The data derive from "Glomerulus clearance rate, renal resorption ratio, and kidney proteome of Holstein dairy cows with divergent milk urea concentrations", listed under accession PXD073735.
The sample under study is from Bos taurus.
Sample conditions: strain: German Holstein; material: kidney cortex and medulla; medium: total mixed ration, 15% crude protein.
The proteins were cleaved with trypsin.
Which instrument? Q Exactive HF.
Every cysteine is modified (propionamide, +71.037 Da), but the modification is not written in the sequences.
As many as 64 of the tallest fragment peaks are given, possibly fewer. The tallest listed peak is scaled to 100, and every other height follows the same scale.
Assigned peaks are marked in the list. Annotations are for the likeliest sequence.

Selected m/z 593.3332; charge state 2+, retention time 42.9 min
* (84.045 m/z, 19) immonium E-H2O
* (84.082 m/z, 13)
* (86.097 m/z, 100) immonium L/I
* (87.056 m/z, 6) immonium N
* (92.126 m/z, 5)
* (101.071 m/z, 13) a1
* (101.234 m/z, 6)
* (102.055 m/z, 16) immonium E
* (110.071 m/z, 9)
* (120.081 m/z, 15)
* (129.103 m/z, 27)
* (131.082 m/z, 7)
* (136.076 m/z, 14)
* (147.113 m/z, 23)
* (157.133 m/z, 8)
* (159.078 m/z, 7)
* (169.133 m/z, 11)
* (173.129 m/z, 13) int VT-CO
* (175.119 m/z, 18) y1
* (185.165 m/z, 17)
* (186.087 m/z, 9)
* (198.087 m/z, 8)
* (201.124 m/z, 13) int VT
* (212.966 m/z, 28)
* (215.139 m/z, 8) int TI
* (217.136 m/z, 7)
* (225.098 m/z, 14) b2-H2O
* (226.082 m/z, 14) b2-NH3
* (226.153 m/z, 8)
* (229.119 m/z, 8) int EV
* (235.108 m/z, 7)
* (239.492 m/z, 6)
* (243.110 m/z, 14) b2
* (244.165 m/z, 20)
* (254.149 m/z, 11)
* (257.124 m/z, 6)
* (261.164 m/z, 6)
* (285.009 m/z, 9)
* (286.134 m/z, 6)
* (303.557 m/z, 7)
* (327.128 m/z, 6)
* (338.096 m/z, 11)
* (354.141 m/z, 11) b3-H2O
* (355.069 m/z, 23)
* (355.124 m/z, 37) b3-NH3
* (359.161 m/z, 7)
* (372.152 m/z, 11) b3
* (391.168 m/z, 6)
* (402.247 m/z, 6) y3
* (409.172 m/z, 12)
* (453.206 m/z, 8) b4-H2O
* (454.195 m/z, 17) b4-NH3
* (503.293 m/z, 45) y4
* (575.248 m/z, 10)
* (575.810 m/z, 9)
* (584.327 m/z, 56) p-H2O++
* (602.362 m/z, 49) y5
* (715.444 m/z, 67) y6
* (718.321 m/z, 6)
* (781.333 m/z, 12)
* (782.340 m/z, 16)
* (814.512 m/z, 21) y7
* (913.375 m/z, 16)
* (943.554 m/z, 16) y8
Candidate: QNEVLVTINR, almost certain, 99%
Mods: none | Elemental formula: C50H88N16O17 | Calculated mass: 1184.6513 Da | Mass error: +0.4 ppm | Explained intensity: 58% | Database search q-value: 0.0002 | Precursor neutral mass: 1184.652 Da | Order taken from the database: Q1-N2, I8-N9